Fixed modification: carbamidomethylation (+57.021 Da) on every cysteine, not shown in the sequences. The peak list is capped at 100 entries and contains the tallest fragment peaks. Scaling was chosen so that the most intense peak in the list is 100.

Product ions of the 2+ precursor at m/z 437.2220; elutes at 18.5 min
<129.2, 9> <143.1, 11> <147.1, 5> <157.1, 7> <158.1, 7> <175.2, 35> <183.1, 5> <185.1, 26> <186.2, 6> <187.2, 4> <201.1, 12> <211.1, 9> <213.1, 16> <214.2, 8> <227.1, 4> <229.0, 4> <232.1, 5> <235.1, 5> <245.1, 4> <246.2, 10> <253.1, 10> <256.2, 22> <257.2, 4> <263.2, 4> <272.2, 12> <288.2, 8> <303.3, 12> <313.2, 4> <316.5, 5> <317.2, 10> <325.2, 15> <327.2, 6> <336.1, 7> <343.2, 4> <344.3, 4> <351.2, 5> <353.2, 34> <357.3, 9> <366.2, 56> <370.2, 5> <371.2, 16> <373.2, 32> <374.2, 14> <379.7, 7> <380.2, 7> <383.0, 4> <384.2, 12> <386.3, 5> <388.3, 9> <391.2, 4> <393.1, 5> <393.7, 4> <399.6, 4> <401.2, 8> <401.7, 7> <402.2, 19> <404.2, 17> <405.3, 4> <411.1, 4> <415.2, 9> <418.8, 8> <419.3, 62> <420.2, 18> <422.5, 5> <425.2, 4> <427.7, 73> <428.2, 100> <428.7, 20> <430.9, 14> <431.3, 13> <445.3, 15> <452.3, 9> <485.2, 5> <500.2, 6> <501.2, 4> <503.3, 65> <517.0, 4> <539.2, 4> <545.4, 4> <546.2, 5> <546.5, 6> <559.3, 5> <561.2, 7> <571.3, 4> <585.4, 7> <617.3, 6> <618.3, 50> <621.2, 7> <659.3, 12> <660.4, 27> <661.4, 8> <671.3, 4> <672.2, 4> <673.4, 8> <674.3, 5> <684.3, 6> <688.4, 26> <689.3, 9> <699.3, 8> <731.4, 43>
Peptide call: AALDEAQR
Est. probability: 99%
Not ruled out: none
PTMs: none
Chemical formula: C35H60N12O14
Monoisotopic mass: 872.4352 Da
Explained intensity: 35%
Backbone bonds with an ion: 6 of 7
Protein: Fatty acid hydroxylase domain-containing protein (AB1Y20_006107, A0AB34J1N3)
Stretches of unproven order: none
Fragment matches: 175.2 is y1 | 303.3 is y2 | 503.3 is y4 | 618.3 is y5 | 731.4 is y6 | 366.2 is y6^2 | 143.1 is b2 | 256.2 is b3 | 371.2 is b4 | 500.2 is b5 | 571.3 is b6 | 699.3 is b7 | 353.2 is b4-H2O | 428.2 is p-H2O^2

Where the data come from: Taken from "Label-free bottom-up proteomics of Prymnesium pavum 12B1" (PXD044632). Sample organism: Prymnesium parvum. The sample: strain: 12B1; material: lyophilized cell pellet; extract: tryptic peptides (urea/SDS lysate). Enzymatic digestion was performed using trypsin. Run on Orbitrap Fusion, fragmented with CID. Fragment m/z values are accurate only to about 0.5.